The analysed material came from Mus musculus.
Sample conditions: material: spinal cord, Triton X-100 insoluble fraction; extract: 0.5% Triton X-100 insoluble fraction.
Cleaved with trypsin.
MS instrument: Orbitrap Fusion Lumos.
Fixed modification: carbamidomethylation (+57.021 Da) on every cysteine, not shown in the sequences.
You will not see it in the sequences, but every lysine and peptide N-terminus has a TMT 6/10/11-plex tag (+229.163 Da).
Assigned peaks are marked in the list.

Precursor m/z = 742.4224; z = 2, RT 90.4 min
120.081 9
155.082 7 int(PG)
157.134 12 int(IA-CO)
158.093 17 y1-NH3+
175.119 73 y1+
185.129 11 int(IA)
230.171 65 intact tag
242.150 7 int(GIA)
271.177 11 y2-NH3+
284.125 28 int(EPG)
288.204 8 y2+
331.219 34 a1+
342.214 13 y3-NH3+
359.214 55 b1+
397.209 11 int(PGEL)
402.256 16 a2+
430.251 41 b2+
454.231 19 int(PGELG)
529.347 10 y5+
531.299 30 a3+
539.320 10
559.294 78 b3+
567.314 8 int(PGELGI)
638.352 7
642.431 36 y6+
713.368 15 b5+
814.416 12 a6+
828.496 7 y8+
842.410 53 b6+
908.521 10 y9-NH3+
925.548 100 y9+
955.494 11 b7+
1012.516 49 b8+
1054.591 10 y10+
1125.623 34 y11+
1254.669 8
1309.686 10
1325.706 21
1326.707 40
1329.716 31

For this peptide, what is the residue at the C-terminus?
R = arginine.

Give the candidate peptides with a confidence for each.
EAEPGELGIALR
Assignment confidence: almost certain
Competing matches: none

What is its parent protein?
Ephrin-B3 (Efnb3, O35393), residues 287 to 298.

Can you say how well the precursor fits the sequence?
The calculated value is m/z 742.4195, and the resulting error is +3.9 ppm.

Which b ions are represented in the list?
b1, b2, b3, b5, b6, b7 and b8.

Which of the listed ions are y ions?
y1, y2, y5, y6, y8, y9, y10 and y11.